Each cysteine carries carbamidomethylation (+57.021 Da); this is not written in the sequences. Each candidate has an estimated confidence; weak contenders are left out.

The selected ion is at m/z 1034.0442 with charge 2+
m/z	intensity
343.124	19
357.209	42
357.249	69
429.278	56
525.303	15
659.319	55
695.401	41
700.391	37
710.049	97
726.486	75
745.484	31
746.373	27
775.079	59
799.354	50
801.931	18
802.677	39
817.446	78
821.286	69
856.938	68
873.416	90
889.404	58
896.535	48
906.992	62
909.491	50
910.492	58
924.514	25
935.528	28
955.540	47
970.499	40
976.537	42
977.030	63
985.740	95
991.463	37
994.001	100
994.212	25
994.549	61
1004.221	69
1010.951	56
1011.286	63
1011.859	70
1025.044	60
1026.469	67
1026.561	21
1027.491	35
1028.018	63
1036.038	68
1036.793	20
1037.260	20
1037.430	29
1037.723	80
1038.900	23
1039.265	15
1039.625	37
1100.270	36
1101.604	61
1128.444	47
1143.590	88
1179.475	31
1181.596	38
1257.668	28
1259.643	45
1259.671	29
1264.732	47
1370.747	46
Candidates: unknown

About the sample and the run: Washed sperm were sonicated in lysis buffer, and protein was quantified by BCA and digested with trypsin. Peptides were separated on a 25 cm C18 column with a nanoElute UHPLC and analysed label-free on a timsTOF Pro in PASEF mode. Sample details: organism: Macaca fascicularis; material: sperm. The enzyme used for digestion was trypsin. Tandem mass spectra were obtained on timsTOF Pro.